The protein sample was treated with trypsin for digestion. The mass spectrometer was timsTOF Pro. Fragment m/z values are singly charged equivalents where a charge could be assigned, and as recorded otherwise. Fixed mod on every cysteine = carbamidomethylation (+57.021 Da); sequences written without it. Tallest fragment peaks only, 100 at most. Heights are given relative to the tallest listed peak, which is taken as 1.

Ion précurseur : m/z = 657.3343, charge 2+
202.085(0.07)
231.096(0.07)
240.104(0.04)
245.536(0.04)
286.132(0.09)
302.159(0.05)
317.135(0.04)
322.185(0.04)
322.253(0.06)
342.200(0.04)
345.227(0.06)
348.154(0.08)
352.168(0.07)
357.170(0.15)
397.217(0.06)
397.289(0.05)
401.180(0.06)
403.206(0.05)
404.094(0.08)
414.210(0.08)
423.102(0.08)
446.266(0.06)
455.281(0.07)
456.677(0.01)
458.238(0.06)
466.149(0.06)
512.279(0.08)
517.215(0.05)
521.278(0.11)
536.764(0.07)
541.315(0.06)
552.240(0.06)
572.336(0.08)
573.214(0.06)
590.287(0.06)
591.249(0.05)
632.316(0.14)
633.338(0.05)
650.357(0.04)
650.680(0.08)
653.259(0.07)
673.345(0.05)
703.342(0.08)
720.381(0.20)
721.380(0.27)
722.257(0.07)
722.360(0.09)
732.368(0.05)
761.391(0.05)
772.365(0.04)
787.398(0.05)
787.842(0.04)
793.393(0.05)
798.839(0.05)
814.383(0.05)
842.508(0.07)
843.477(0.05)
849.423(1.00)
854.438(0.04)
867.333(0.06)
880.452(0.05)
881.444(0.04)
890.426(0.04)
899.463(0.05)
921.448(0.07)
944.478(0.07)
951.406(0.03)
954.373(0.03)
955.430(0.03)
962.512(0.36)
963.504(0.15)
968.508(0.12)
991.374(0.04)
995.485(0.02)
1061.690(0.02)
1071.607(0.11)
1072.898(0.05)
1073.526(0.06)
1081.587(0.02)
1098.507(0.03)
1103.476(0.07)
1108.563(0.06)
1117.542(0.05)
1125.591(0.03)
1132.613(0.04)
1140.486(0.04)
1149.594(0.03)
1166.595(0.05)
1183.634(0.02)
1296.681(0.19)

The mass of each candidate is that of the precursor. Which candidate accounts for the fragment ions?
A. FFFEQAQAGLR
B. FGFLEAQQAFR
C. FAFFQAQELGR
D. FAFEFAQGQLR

B; FGFLEAQQAFR. In terms of matched b and y ions, the counts are 2 for A, 9 for B, 2 for C and 1 for D.

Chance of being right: 0.99
Interpreted peaks:
322.185  y2+
521.278  y4+
720.381  y6+
849.423  y7+
962.512  y8+
1166.595  y10+
352.168  b3+
793.393  b7+
921.448  b8+
632.316  y5-NH3+
703.342  y6-NH3+
944.478  y8-H2O+